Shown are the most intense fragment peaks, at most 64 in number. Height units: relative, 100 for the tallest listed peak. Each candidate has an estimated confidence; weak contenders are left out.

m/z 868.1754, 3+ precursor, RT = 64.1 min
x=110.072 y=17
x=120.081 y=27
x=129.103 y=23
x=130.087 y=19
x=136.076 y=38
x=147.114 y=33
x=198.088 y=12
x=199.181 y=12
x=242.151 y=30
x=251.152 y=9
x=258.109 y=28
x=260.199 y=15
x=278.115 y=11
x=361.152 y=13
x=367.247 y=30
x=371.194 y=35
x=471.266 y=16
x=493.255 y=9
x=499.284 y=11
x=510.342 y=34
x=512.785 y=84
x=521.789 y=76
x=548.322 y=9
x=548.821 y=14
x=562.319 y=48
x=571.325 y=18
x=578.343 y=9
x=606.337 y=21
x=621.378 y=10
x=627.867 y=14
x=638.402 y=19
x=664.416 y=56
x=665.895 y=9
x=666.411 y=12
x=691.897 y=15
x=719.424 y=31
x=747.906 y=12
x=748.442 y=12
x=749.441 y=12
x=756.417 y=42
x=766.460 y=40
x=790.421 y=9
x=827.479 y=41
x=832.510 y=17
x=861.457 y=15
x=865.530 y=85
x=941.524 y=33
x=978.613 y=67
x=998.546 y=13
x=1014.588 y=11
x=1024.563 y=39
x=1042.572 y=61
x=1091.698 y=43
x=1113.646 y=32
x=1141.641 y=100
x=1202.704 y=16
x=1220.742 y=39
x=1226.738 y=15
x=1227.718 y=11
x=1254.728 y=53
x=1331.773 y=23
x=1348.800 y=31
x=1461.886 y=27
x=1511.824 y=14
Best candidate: RPIPTVYNTVLQELIVQQHLIK
Posterior probability: 99%
Could also be: none in contention
Modified residues: none; Calculated mass: 2601.5006 Da; Error: +1.4 ppm; Explained intensity: 85%; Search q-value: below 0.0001; Precursor neutral mass: 2601.504 Da
Matched peaks: immonium H 110.07 | y1-H2O 129.10 | y1-NH3 130.09 | immonium Y 136.08 | y1 147.11 | internal LQ 242.15 | internal HL 251.15 | internal QE 258.11 | y2 260.20 | internal YN 278.12 | b3 367.25 | internal LQE 371.19 | b8++ 471.27 | internal VQQH 493.26 | y4 510.34 | b9-H2O++ 512.79 | b9++ 521.79 | b5-NH3 548.32 | b10-H2O++ 562.32 | b10++ 571.33 | y5-NH3 621.38 | b11++ 627.87 | y5 638.40 | b6 664.42 | y11-H2O++ 665.90 | b12++ 691.90 | b13-NH3++ 747.91 | y6-NH3 749.44 | b13++ 756.42 | y6 766.46 | b7 827.48 | y7 865.53 | b8 941.52 | y8 978.61 | b9-H2O 1024.56 | b9 1042.57 | y9 1091.70 | a10 1113.65 | b10 1141.64 | y10 1220.74 | a11 1226.74 | b11 1254.73 | y11-NH3 1331.77 | y11 1348.80 | y12 1461.89 | b13 1511.82

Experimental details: Proteins were proteolysed with trypsin. Peptide fragmentation: HCD.